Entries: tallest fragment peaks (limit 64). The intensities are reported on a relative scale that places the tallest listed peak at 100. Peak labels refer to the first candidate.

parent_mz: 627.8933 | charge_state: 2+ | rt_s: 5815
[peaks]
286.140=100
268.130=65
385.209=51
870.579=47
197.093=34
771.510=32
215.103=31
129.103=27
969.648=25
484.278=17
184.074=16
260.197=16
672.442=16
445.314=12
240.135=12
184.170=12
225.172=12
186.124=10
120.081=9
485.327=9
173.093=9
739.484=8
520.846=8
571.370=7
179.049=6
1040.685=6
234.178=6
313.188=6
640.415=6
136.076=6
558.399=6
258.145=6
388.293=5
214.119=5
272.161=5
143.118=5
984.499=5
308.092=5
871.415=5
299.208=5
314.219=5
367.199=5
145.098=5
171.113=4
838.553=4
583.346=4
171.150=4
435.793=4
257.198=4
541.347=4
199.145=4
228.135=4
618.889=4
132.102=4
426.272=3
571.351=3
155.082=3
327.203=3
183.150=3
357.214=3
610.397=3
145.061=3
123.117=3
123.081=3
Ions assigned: y1 (132.102), y2 (260.197), y3 (388.293), y4 (445.314), y5 (558.399), y6 (672.442), y7 (771.510), y8 (870.579), y8++ (435.793), y9 (969.648), y9++ (485.327), y10 (1040.685), y10++ (520.846), y11++ (571.370), b2 (215.103), b3 (286.140), b4 (385.209), b5 (484.278), b6 (583.346), b2-H2O (197.093), b3-H2O (268.130), b4-H2O (367.199), a3 (258.145), a4 (357.214), precursor-H2O++ (618.889), internal AV-CO (143.118), internal TA-CO (145.098), internal TA-H2O (155.082), internal AV (171.113), internal VV-CO (171.150), internal TA (173.093), internal GK (186.124), internal VV (199.145), internal VN (214.119), internal NI (228.135), internal KK (257.198), internal TAV (272.161), internal IGK (299.208), internal VVN (313.188), internal GKK (314.219), internal VNI (327.203), internal VVNI (426.272)
Candidates:
- [Acetyl]-ATAVVVNIGKKL [firm]
Theoretical neutral mass: 1253.7707 Da
Error: +1.1 ppm
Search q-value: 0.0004
From protein: Bifunctional phosphoribosylaminoimidazole carboxylase/phosphoribosylaminoimidazole succinocarboxamide synthetase (Paics, Q9DCL9)
Position in protein: 2-13
Species: Mus musculus
Order taken from the database: none

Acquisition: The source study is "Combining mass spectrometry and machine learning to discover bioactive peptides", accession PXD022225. The sample originates from Mus musculus. Peptidome map of seven metabolically active mouse tissues (liver, muscle, ileum, brain, pancreas, epididymal and subcutaneous fat) from four diabetes-research mouse groups: leptin receptor-deficient db/db versus db/+ on C57BL/KS, and C57BL/6J on low-fat versus high-fat diet, with 12 animals per group. The data were used to train a machine learning model that ranks candidate bioactive peptides, some of which were then tested for function. Heat-stabilized tissue extracted with 0.5% acetic acid or 6 M urea, 10 kDa MWCO filtration, C8 StageTips, no reduction/alkylation; nano-LC C18 160 min gradient on Q Exactive/QE HF, top6 HCD DDA. There was no protease digestion in this experiment. For these spectra the fragmentation method was HCD.